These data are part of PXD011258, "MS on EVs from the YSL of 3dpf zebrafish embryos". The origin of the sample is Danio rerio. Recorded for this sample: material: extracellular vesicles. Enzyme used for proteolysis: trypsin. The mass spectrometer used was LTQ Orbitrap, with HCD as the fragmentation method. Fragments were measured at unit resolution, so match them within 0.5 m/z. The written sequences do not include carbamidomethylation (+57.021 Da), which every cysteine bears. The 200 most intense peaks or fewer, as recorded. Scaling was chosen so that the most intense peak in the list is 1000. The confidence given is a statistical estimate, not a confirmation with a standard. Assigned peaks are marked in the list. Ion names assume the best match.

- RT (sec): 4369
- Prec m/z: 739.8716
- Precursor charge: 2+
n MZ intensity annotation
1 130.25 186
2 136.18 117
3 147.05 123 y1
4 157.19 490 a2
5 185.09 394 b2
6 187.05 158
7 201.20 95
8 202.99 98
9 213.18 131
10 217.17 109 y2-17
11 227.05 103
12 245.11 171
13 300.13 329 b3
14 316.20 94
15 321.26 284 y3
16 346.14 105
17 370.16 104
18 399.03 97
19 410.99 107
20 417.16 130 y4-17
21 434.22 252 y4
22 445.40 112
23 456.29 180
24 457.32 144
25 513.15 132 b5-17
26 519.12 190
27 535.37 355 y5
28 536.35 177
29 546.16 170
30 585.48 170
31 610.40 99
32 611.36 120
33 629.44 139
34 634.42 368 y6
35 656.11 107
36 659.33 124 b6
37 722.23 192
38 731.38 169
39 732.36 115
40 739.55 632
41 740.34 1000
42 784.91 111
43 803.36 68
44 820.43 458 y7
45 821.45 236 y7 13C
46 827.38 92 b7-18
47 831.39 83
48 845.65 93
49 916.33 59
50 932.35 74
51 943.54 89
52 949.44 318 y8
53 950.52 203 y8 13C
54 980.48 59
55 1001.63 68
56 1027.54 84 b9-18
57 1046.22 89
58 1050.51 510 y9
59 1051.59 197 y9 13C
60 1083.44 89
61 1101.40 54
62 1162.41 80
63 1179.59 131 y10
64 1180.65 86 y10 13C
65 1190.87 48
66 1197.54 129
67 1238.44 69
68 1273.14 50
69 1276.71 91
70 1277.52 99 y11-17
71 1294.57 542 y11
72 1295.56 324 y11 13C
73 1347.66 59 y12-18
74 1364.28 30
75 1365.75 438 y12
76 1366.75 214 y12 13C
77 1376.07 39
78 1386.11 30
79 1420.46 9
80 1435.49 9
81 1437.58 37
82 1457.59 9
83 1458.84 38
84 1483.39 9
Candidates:
1. IADETEWVTISSK [confident]
PTMs: none | Formula: C65H103N15O24 | Calculated monoisotopic mass: 1477.7300 Da | Precursor mass error: -0.9 ppm | Matched intensity: 51% | Bonds covered: 11 of 12 | From protein: Titin isoform X1 (ttn.2, A0AC58GHF7) | Position in protein: 25905-25917 | Neutral mass: 1477.729 Da